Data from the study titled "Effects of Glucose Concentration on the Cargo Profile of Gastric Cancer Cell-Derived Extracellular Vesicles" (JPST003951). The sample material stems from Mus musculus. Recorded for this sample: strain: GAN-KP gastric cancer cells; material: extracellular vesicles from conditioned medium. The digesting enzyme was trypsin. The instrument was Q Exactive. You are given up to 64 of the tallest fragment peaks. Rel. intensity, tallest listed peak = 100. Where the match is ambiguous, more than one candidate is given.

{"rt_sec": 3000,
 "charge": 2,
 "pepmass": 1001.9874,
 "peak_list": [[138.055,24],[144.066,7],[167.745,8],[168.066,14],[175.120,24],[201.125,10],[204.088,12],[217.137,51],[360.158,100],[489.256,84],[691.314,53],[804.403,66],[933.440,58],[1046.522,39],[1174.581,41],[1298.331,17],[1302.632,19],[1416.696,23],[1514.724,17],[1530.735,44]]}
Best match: MLDINNQQLELSDWQR, probability 99%
Modifications: none | Chemical formula: C85H135N25O29S | Calculated mass: 2001.9578 Da | Precursor error: +1.2 ppm | Explained intensity: 88% | Backbone bonds with an ion: 11 of 15 | Neutral mass: 2001.960 Da | Residues the ladder does not order: M1-D3, S12-D13, W14-Q15
Peak identities: 175.120 y1, 201.125 internal-LS, 217.137 a2, 360.158 b3, 489.256 y3, 691.314 y5, 804.403 y6, 933.440 y7, 1046.522 y8, 1174.581 y9, 1302.632 y10, 1416.696 y11, 1514.724 b13, 1530.735 y12